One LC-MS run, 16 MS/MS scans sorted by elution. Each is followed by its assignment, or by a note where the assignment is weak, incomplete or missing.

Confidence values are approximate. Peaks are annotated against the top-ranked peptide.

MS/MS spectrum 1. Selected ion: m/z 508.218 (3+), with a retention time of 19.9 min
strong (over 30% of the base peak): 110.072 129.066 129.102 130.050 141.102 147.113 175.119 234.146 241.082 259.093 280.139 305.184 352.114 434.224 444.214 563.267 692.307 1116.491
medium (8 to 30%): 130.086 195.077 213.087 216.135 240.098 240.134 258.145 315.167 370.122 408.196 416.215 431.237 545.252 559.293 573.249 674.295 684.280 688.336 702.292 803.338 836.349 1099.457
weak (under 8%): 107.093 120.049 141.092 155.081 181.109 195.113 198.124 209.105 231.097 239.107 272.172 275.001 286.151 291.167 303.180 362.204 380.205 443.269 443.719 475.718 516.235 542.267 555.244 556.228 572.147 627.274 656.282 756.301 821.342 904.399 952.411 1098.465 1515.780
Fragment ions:
147.113,y1 +K
234.146,y2 +S
305.184,y3 +A
434.224,y4 +E
563.267,y5 +E
692.307,y6 +E
821.342,y7 +E
315.167,b2 +[Carbamidomethyl]-KE
444.214,b3 +E
573.249,b4 +E
702.292,b5 +E
129.102,y1-18
130.086,y1-17
216.135,y2-18
209.105,y4-17^2+
545.252,y5-18
674.295,y6-18
803.338,y7-18
555.244,b4-18
556.228,b4-17
684.280,b5-18
416.215,a3
Best candidate: [Carbamidomethyl]-KEEEEEEEEASK
Assignment confidence: 65%
Could also be: KEE[Carbamidomethyl]EEEEEEASK (5%)
Precursor neutral mass: 1521.632 Da

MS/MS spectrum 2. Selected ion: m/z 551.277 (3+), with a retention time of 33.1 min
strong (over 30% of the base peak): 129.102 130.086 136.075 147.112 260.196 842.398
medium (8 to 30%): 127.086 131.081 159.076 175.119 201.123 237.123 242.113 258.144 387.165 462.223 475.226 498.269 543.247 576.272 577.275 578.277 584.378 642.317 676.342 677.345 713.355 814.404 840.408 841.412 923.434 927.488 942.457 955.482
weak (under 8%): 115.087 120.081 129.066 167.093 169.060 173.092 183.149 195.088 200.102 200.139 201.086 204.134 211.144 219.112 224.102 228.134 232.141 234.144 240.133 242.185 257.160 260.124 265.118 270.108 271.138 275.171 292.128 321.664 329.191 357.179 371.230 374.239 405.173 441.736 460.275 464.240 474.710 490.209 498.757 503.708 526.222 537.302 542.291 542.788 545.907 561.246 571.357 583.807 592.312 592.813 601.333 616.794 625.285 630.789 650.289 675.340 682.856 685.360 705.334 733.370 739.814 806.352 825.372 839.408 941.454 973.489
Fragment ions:
147.112,y1 +K
275.171,y2 +Q
374.239,y3 +V
584.378,y5 +PI
537.302,y9^2+
601.333,y10^2+ +Q
682.856,y11^2+ +Y
733.370,y12^2+ +T
387.165,b7^2+
129.102,y1-18
130.086,y1-17
257.160,y2-18
258.144,y2-17
592.312,y10-18^2+
592.813,y10-17^2+
169.060,b2-18
270.108,b3-18
526.222,b9-17^2+
630.789,b11-18^2+
159.076,a2
260.124,a3
136.075,Y immonium
Best candidate: EGTYQGHH[Carbamidomethyl]TPIVQK
Assignment confidence: 40%
Could also be: EGTYQGH[Carbamidomethyl]HTPIVQK (30%)
Precursor neutral mass: 1650.809 Da

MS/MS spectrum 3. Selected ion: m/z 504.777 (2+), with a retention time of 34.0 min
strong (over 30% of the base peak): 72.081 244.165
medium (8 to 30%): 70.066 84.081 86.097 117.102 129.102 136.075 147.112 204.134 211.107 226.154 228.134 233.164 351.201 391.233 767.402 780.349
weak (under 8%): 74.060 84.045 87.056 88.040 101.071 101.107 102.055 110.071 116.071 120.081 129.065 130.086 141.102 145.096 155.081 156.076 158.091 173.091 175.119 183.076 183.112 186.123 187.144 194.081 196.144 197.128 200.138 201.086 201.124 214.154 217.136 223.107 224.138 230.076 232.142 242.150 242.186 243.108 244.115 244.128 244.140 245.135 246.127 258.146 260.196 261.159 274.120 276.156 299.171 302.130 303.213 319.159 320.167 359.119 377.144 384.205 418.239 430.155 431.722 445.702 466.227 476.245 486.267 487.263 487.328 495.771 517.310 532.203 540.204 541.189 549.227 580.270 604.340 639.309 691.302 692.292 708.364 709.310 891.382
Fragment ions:
147.112,y1 +K
303.213,y2 +R
418.239,y3 +D
517.310,y4 +V
604.340,y5 +S
767.402,y6 +Y
384.205,y6^2+
242.150,b2 +QL
431.722,b7^2+
129.102,y1-18
130.086,y1-17
224.138,b2-18
101.071,a1
214.154,a2
495.771,precursor-18^2+
72.081,V immonium
84.045,Q-17 immonium
84.081,K-17 immonium
86.097,L/I immonium
88.040,D immonium
101.107,K immonium
136.075,Y immonium
Best candidate: QLYSVDRK
Assignment confidence: 85%
Matched intensity: 33%; Precursor neutral mass: 1007.539 Da; Order not shown by the fragments: Q1-L2

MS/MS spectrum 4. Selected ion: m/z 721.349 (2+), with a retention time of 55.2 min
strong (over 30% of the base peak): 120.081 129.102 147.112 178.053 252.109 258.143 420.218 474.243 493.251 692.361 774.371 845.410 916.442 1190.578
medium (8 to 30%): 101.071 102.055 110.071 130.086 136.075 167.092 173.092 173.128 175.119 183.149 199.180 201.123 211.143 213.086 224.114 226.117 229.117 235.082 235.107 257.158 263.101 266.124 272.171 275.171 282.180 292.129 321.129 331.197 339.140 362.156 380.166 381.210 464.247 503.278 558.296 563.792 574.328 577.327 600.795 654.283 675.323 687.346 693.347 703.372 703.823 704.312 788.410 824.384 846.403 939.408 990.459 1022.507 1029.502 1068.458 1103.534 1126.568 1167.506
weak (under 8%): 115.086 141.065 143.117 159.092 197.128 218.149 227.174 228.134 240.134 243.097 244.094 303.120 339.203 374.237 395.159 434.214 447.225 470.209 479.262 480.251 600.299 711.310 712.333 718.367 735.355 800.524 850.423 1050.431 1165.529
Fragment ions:
147.112,y1 +K
275.171,y2 +Q
374.237,y3 +V
503.278,y4 +E
788.410,y7 +GLD
990.459,y9 +SD
1103.534,y10 +L
1190.578,y11 +S
252.109,b2 +GH[Carbamidomethyl]
339.140,b3 +S
654.283,b6 +LSD
711.310,b7 +G
824.384,b8 +L
939.408,b9 +D
470.209,b9^2+
1068.458,b10 +E
1167.506,b11 +V
129.102,y1-18
130.086,y1-17
257.158,y2-18
258.143,y2-17
600.299,y5-18
321.129,b3-18
434.214,b4-18
1050.431,b10-18
224.114,a2
712.333,precursor-18^2+
101.071,Q immonium
102.055,E immonium
110.071,H immonium
Best candidate: GH[Carbamidomethyl]SLSDGLDEVQK
Assignment confidence: 55%
Could also be: [Carbamidomethyl]-GHSLSDGLDEVQK (15%)
Precursor neutral mass: 1440.683 Da

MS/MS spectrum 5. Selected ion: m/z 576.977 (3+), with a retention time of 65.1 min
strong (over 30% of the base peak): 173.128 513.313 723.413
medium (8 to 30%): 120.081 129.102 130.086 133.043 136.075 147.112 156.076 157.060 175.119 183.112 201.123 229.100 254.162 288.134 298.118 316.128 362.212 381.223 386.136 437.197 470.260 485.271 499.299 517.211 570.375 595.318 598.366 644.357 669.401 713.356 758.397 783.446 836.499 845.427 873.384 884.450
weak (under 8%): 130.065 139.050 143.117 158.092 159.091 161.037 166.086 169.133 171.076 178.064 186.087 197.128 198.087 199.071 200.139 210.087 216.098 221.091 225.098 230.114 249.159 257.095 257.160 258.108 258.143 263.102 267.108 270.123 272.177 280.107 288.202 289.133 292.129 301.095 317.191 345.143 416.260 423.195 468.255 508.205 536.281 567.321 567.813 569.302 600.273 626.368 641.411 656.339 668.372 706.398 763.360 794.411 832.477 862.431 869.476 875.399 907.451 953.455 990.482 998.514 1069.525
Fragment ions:
175.119,y1 +R
317.191,y3 +AA
416.260,y4 +V
513.313,y5 +P
257.160,y5^2+
644.357,y6 +M
758.397,y7 +N
845.427,y8 +S
158.092,b2^2+ +[Carbamidomethyl]-RT
499.299,b4 +AL
598.366,b5 +V
669.401,b6 +A
783.446,b7 +N
570.375,a5
641.411,a6
Best candidate: [Carbamidomethyl]-RTALVANTSNMPVAAR
Assignment confidence: 50%
Precursor neutral mass: 1727.909 Da

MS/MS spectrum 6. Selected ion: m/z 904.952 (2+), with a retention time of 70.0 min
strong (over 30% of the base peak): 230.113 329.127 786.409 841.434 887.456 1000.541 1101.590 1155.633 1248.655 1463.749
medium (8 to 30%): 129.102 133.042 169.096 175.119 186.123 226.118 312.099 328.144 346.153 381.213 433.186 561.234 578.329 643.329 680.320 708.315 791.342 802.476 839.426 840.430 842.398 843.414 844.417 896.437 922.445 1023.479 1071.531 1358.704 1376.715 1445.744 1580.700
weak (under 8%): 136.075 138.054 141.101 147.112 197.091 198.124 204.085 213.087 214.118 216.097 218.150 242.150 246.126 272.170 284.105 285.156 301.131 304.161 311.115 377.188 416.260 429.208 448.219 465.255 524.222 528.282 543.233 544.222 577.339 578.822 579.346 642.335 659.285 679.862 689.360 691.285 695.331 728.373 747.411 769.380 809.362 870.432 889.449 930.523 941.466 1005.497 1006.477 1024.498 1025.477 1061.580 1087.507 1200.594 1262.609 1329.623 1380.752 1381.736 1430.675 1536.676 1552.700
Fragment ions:
175.119,y1 +R
416.260,y3 +QI
689.360,y6 +GSE
786.409,y7 +P
887.456,y8 +T
1000.541,y9 +I
1101.590,y10 +T
1248.655,y11 +F
1376.715,y12 +Q
1463.749,y13 +S
346.153,b2 +C[Carbamidomethyl]K[Carbamidomethyl]
433.186,b3 +S
708.315,b5 +QF
809.362,b6 +T
922.445,b7 +I
528.282,y4-17
769.380,y7-17
870.432,y8-17
1358.704,y12-18
679.862,y12-18^2+
1445.744,y13-18
328.144,b2-18
329.127,b2-17
543.233,b4-18
544.222,b4-17
691.285,b5-17
791.342,b6-18
133.042,a1
680.320,a5
896.437,precursor-17^2+
216.097,internal SQ
242.150,internal QI
Best candidate: C[Carbamidomethyl]K[Carbamidomethyl]SQFTITPGSEQIR
Assignment confidence: 50%
Could also be: [Carbamidomethyl]-C[Carbamidomethyl]KSQFTITPGSEQIR (25%)
Precursor neutral mass: 1807.889 Da

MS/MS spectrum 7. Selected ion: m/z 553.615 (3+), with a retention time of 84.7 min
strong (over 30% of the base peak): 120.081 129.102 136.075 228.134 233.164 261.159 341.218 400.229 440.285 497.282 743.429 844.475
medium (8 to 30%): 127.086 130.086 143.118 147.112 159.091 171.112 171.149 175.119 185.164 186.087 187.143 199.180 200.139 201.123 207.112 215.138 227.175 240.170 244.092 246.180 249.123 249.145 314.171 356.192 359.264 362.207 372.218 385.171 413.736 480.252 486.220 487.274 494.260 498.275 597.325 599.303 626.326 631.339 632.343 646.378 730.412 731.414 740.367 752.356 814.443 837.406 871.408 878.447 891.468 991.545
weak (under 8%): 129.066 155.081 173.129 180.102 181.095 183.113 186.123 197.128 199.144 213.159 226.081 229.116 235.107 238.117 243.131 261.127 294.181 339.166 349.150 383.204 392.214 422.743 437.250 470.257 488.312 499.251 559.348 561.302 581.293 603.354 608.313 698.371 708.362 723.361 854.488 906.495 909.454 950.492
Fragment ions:
175.119,y1 +R
400.229,y4 +PGA
497.282,y5 +P
249.145,y5^2+
626.326,y6 +E
740.367,y7 +N
871.408,y8 +M
228.134,b2 +[Carbamidomethyl]-VA
341.218,b3 +L
440.285,b4 +V
603.354,b5 +Y
383.204,y4-17
480.252,y5-17
608.313,y6-18
129.102,a1
200.139,a2
349.150,internal YGQ
136.075,Y immonium
Best candidate: [Carbamidomethyl]-VALVYGQMNEPPGAR
Assignment confidence: 70%
Precursor neutral mass: 1657.823 Da

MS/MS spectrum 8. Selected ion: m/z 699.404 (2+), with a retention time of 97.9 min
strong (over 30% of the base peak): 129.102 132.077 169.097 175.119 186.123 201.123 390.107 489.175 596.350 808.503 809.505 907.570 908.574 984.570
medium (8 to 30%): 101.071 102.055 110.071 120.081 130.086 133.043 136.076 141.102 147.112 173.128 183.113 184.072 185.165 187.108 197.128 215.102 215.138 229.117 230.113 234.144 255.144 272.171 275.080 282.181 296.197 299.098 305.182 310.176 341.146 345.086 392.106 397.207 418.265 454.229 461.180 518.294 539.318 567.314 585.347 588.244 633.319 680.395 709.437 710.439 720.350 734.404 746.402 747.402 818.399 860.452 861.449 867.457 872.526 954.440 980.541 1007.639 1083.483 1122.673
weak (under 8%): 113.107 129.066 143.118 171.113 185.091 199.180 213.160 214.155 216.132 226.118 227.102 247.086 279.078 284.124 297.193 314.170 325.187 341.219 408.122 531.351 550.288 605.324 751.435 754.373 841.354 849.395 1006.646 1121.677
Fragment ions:
147.112,y1 +K
234.144,y2 +S
305.182,y3 +A
418.265,y4 +L
531.351,y5 +L
984.570,y9
585.347,y10^2+ +K[Carbamidomethyl]
229.117,b2 +DL
754.373,b6
867.457,b7 +L
980.541,b8 +L
129.102,y1-18
130.086,y1-17
216.132,y2-18
397.207,b3-17
201.123,a2
102.055,E immonium
Best candidate: DLK[Carbamidomethyl]PENLLLASK
Assignment confidence: 75%
Precursor neutral mass: 1396.793 Da

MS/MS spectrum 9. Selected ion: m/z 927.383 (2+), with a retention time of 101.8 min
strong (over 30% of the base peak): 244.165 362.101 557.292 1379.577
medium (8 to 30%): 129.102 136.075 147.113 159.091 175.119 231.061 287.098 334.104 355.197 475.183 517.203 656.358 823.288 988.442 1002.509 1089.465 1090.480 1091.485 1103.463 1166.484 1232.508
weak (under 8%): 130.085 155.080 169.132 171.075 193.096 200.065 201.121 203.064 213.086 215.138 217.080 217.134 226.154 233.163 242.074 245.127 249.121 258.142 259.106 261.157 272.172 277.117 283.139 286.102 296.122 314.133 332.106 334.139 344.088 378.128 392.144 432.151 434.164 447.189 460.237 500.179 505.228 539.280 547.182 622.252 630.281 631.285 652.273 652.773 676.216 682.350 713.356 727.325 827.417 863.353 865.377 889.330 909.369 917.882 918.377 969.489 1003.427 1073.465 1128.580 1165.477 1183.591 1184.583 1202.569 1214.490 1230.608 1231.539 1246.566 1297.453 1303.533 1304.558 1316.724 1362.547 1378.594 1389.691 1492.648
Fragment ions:
147.113,y1 +K
244.165,y2 +P
460.237,y4 +SE
557.292,y5 +P
656.358,y6 +V
988.442,y9 +C[Carbamidomethyl]GN[Deamidated]
1103.463,y10 +D
1232.508,y11 +E
1379.577,y12 +F
1492.648,y13 +I
231.061,b2 +DD
362.101,b3 +M
475.183,b4 +I
622.252,b5 +F
129.102,y1-18
130.085,y1-17
226.154,y2-18
355.197,y3-18
539.280,y5-18
1214.490,y11-18
1362.547,y12-17
344.088,b3-18
203.064,a2
334.104,a3
447.189,a4
918.377,precursor-18^2+
217.080,internal SE
233.163,internal IF-28
249.121,internal FE-28
259.106,internal FE-18
261.157,internal IF
277.117,internal FE
296.122,internal PSE-18
314.133,internal PSE
392.144,internal FED
432.151,internal C[Carbamidomethyl]GN[Deamidated]V
505.228,internal IFED
Best candidate: DDMIFEDC[Carbamidomethyl]GN[Deamidated]VPSEPK
Assignment confidence: 95%
Matched intensity: 58%; Precursor neutral mass: 1852.751 Da; Order not shown by the fragments: C8-N10, S13-E14

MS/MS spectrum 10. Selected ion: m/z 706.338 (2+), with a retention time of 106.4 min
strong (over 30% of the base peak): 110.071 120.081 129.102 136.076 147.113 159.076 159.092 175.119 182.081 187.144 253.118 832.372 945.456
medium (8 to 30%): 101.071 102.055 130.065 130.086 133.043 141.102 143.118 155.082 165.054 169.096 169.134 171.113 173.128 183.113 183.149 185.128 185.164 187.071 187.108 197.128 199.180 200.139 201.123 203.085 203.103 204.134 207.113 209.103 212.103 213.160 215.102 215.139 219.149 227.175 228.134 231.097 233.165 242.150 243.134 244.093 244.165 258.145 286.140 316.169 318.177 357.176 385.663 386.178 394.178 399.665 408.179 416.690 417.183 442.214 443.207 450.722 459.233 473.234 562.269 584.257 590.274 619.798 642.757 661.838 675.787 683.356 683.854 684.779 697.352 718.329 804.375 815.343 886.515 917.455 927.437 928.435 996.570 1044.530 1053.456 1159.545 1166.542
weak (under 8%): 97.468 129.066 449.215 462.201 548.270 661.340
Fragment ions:
182.081,y1 +Y
253.118,y2 +A
386.178,b3 +FTH
443.207,b4 +G
590.274,b5 +F
718.329,b6 +Q
832.372,b7 +N
416.690,b7^2+
945.456,b8 +I
473.234,b8^2+
1044.530,b9 +V
1159.545,b10 +D
804.375,y7-18
815.343,b7-17
408.179,b7-17^2+
927.437,b8-18
928.435,b8-17
286.140,internal VDA
101.071,Q immonium
110.071,H immonium
120.081,F immonium
136.076,Y immonium
Best candidate: FTHGFQNIVDAY
Assignment confidence: 99%
Matched intensity: 38%; Precursor neutral mass: 1410.661 Da; Order not shown by the fragments: F1-H3

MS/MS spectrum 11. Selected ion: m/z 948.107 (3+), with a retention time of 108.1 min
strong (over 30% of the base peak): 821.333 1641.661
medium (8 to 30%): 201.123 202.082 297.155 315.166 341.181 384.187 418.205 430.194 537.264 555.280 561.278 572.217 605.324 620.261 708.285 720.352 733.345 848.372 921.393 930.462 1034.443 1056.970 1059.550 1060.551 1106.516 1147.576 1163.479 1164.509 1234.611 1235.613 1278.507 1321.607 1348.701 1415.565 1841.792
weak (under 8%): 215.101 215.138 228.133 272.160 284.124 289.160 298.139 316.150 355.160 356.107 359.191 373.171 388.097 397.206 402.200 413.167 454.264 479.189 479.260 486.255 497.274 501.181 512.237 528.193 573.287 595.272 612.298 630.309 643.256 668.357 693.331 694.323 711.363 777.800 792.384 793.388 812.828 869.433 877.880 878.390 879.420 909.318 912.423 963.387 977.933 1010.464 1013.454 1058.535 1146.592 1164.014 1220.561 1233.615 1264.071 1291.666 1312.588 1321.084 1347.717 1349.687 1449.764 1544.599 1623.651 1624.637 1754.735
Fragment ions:
289.160,y2 +NR
418.205,y3 +E
620.261,y5 +SD
733.345,y6 +I
848.372,y7 +D
1034.443,y9 +AD
1163.479,y10 +E
1278.507,y11 +D
1415.565,y12 +H
708.285,y12^2+
1544.599,y13 +E
1641.661,y14 +P
821.333,y14^2+
1754.735,y15 +I
877.880,y15^2+
1841.792,y16 +S
921.393,y16^2+
977.933,y17^2+ +I
1013.454,y18^2+ +A
1056.970,y19^2+ +S
1106.516,y20^2+ +V
1164.014,y21^2+ +N[Deamidated]
1220.561,y22^2+ +L
1264.071,y23^2+ +S
1321.084,y24^2+ +N
201.123,b2 +TV
315.166,b3 +N
402.200,b4 +S
630.309,b6 +LN[Deamidated]
1623.651,y14-18
1624.637,y14-17
812.828,y14-17^2+
1312.588,y24-17^2+
297.155,b3-18
298.139,b3-17
384.187,b4-18
497.274,b5-18
612.298,b6-18
711.363,b7-18
869.433,b9-18
202.082,internal NS
215.101,internal N[Deamidated]V
272.160,internal SAI
316.150,internal SLN[Deamidated]
359.191,internal SAIS
373.171,internal N[Deamidated]VSA
430.194,internal NSLN[Deamidated]
479.189,internal PEHD
1164.509,y21^2+ isotope
Best candidate: TVNSLN[Deamidated]VSAISIPEHDEADDISDENR at M+1
Assignment confidence: 90%
Matched intensity: 62%; Precursor neutral mass: 2841.299 Da (M+1 peak); Order not shown by the fragments: T1-V2, A18-D19, S22-D23, N25-R26

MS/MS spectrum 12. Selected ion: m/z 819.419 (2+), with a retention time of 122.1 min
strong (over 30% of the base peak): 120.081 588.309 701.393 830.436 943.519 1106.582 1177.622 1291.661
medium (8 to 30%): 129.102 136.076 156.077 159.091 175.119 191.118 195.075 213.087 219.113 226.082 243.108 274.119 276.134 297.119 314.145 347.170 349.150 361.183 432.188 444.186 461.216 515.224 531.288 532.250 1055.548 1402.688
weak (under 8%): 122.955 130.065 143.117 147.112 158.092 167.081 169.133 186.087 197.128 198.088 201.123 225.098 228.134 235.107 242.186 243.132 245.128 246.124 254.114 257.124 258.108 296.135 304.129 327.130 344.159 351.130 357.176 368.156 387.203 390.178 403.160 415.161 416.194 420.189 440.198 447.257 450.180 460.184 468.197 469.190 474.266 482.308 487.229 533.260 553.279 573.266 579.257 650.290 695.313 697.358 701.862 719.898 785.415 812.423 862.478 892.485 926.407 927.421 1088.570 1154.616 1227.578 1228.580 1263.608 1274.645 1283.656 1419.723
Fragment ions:
175.119,y1 +R
361.183,y3 +GE
474.266,y4 +L
531.288,y5 +G
588.309,y6 +G
701.393,y7 +L
830.436,y8 +E
943.519,y9 +L
1106.582,y10 +Y
1177.622,y11 +A
1291.661,y12 +N
1419.723,y13 +Q
219.113,b2 +AF
347.170,b3 +Q
461.216,b4 +N
532.250,b5 +A
695.313,b6 +Y
158.092,y1-17
344.159,y3-17
812.423,y8-18
1088.570,y10-18
1274.645,y12-17
1402.688,y13-17
444.186,b4-17
515.224,b5-17
191.118,a2
186.087,internal NA
228.134,internal LGG
235.107,internal AY
243.108,internal QN
243.132,internal LE
276.134,internal FQ
314.145,internal QNA
349.150,internal NAY
357.176,internal ELGG
390.178,internal FQN
120.081,F immonium
136.076,Y immonium
Best candidate: AFQNAYLELGGLGER
Assignment confidence: 99%
Matched intensity: 69%; Precursor neutral mass: 1636.823 Da; Order not shown by the fragments: A1-F2, G13-E14

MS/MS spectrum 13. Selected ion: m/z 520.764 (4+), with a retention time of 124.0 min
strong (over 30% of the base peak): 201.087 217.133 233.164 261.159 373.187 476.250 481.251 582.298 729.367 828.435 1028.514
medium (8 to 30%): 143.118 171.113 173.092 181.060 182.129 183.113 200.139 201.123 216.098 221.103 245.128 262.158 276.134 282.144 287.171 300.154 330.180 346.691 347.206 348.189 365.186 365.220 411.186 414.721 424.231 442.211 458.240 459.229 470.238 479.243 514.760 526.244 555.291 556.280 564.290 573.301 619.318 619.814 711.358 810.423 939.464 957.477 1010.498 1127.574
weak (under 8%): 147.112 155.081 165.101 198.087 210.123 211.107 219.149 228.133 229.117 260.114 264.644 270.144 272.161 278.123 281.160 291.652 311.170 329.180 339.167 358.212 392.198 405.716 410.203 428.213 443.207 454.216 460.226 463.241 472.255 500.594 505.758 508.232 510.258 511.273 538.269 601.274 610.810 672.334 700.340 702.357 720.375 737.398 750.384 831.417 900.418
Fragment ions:
147.112,y1 +K
261.159,b2 +FL
348.189,b3 +S
476.250,b4 +Q
573.301,b5 +P
720.375,b6 +F
672.334,y12-17^2+
330.180,b3-18
458.240,b4-18
459.229,b4-17
555.291,b5-18
556.280,b5-17
702.357,b6-18
831.417,b7-17
233.164,a2
Best candidate: FLSQPFQVAEVFTGH[Carbamidomethyl]MGK
Assignment confidence: 20%
Could also be: FLSQPFQVAEVFTGHM[Carbamidomethyl]GK (15%)
Precursor neutral mass: 2079.027 Da

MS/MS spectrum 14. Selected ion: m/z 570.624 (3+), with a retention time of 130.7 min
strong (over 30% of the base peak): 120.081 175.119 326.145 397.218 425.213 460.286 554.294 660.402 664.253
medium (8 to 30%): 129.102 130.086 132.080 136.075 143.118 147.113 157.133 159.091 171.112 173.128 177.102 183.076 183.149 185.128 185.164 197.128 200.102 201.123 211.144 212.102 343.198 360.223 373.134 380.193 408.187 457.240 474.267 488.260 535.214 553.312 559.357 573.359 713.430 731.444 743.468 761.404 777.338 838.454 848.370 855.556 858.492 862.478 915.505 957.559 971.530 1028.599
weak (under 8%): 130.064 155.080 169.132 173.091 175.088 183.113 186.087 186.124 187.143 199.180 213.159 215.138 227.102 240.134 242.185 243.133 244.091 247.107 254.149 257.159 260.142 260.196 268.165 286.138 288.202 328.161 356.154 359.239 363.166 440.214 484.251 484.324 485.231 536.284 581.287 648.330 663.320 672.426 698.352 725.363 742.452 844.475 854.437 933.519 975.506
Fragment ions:
175.119,y1 +R
288.202,y2 +L
359.239,y3 +A
460.286,y4 +T
559.357,y5 +V
660.402,y6 +T
731.444,y7 +A
862.478,y8 +M
933.519,y9 +A
535.214,b4
664.253,b5 +E
777.338,b6 +I
848.370,b7 +A
713.430,y7-18
844.475,y8-18
915.505,y9-18
1028.599,y10-18
177.102,a1
373.134,internal NEE
120.081,F immonium
Best candidate: [Carbamidomethyl]-FSNEEIAMATVTALR
Assignment confidence: 65%
Precursor neutral mass: 1708.850 Da

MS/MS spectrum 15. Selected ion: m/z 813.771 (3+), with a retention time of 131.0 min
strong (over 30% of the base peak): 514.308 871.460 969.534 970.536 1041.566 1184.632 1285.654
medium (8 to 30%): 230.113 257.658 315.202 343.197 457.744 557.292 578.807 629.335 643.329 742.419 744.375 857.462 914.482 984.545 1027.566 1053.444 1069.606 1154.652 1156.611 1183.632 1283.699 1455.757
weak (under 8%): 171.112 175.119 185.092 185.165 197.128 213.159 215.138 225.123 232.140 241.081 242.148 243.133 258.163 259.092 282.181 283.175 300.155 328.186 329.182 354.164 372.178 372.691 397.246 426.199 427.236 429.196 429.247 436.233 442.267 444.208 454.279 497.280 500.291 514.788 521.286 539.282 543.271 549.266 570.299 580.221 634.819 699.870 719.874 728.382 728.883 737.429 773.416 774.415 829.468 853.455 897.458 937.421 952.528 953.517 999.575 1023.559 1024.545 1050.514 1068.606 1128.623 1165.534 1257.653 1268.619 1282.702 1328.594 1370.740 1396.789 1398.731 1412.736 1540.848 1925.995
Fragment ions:
175.119,y1 +R
232.140,y2 +G
514.308,y4 +PK[Carbamidomethyl]
257.658,y4^2+
629.335,y5 +D
742.419,y6 +L
871.460,y7 +E
436.233,y7^2+
984.545,y8 +I
1041.566,y9 +G
521.286,y9^2+
1154.652,y10 +L
1283.699,y11 +E
1412.736,y12 +E
744.375,b6
372.691,b6^2+
857.462,b7 +L
914.482,b8 +G
457.744,b8^2+
1027.566,b9 +L
1156.611,b10 +E
578.807,b10^2+
1285.654,b11 +E
643.329,b11^2+
1398.731,b12 +L
699.870,b12^2+
1455.757,b13 +G
728.382,b13^2+
1925.995,b17
497.280,y4-17
853.455,y7-18
1023.559,y9-18
1024.545,y9-17
897.458,b8-17
570.299,b10-17^2+
1268.619,b11-17
634.819,b11-17^2+
719.874,b13-17^2+
829.468,a7
999.575,a9
1257.653,a11
1370.740,a12
171.112,internal LG
215.138,internal LE-28
225.123,internal LE-18
230.113,internal TQ
241.081,internal EE-18
243.133,internal LE
259.092,internal EE
283.175,internal PK[Carbamidomethyl]
300.155,internal GLE
354.164,internal LEE-18
372.178,internal LEE
429.196,internal GLEE
728.883,b13^2+ isotope
Best candidate: RPFTQNLGLEELGIELDPK[Carbamidomethyl]GR
Assignment confidence: 75%
Precursor neutral mass: 2438.291 Da

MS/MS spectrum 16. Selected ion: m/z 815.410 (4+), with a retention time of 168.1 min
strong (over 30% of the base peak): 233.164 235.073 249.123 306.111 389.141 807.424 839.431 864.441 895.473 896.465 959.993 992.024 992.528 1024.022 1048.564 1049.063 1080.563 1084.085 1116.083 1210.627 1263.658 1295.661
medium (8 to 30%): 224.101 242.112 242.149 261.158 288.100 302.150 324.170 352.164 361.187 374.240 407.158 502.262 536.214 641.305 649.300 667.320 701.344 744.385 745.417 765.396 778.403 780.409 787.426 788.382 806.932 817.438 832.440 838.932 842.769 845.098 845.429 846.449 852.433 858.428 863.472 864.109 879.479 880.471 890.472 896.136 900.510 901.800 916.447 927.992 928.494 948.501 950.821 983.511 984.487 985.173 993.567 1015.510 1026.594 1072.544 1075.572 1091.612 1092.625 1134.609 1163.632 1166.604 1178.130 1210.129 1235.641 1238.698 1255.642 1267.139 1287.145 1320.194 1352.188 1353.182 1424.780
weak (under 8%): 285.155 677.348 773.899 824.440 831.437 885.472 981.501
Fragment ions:
641.305,y5
788.382,y6 +F
701.344,y11^2+
765.396,y12^2+ +K
838.932,y13^2+ +F
895.473,y14^2+ +L
959.993,y15^2+ +E
1024.022,y16^2+ +Q
1080.563,y17^2+ +I
1116.083,y18^2+ +A
744.385,y18^3+
1166.604,y19^2+ +T
1210.129,y20^2+ +S
1267.139,y21^2+ +N
845.098,y21^3+
1295.661,y22^2+ +G
864.109,y22^3+
1352.188,y23^2+ +I
901.800,y23^3+
950.821,y24^3+ +F
306.111,b3 +MSS
407.158,b4 +T
852.433,y7-64
806.932,y13-64^2+
863.472,y14-64^2+
927.992,y15-64^2+
992.024,y16-64^2+
1015.510,y16-17^2+
1048.564,y17-64^2+
1084.085,y18-64^2+
1134.609,y19-64^2+
1178.130,y20-64^2+
1263.658,y22-64^2+
1287.145,y22-17^2+
1320.194,y23-64^2+
288.100,b3-18
536.214,b5-18
649.300,b6-18
285.155,internal IGN
839.431,y13^2+ isotope
845.429,y21^3+ isotope
864.441,y22^3+ isotope
928.494,y15-64^2+ isotope
992.528,y16-64^2+ isotope
1049.063,y17-64^2+ isotope
1210.627,y20^2+ isotope
Best candidate: MSSTFIGNSTAIQELFKRISEQFTAM[Oxidation]FR at M+2
Assignment confidence: 99%
Matched intensity: 60%; Precursor neutral mass: 3257.611 Da (M+2 peak); Order not shown by the fragments: M1-S3, R18-Q22, T24-R28

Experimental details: The origin of the sample is Mus musculus. The protein sample was treated with trypsin for digestion. The measurements used Q Exactive Plus as the mass spectrometer and HCD for fragmentation.